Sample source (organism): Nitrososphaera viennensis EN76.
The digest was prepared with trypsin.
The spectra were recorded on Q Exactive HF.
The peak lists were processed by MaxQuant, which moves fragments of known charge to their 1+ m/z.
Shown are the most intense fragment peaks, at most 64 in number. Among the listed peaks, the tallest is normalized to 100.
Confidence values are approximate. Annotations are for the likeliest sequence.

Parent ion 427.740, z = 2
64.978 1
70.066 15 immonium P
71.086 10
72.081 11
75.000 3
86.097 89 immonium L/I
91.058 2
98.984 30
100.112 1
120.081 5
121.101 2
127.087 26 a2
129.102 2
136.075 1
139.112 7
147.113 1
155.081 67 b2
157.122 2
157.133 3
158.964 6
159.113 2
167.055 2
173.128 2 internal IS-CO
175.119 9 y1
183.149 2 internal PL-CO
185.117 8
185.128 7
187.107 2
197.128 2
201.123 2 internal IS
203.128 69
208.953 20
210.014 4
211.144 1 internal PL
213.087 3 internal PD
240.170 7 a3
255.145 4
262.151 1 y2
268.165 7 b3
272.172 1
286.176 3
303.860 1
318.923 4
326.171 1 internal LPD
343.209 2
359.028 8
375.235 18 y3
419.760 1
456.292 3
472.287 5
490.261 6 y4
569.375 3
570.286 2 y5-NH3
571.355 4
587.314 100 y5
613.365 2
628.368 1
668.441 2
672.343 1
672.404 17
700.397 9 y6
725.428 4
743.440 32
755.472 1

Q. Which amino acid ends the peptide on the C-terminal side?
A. That is arginine (R).

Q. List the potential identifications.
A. GPLPDISR
Match confidence: secure

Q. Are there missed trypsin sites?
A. Count: 0.

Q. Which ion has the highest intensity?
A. Assignment for m/z 587.314: y5, i.e. the last 5 residues (PDISR), charge 1+.

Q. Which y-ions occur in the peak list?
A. y1, y2, y3, y4, y5 and y6.